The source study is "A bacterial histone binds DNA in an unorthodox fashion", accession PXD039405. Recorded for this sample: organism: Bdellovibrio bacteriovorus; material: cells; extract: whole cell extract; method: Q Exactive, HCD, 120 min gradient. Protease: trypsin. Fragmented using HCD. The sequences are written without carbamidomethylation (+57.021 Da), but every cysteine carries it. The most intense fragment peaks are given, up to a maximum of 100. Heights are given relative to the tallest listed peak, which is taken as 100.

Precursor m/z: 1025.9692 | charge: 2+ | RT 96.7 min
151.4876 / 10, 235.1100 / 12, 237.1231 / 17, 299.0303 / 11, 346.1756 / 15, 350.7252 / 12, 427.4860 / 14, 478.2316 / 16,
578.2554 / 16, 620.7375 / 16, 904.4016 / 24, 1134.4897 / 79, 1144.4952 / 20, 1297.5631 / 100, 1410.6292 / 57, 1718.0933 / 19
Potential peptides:
  YTVNYLYTEGENAGEEAK 90%
Chemical formula: C90H131N21O34
Theoretical neutral mass: 2049.9167 Da
Share of listed intensity explained: 70%
Source protein: Uncharacterized protein (Bd1978, Q6MLM9)
Precursor neutral mass: 2049.924 Da
Order not fixed by the main ion series: Y1-N4, T8-E9, G10-K18
Fragment annotation: 237.1231 [a2], 346.1756 [b3-H2O], 478.2316 [b4], 904.4016 [y9], 1134.4897 [y11], 1297.5631 [y12], 1410.6292 [y13]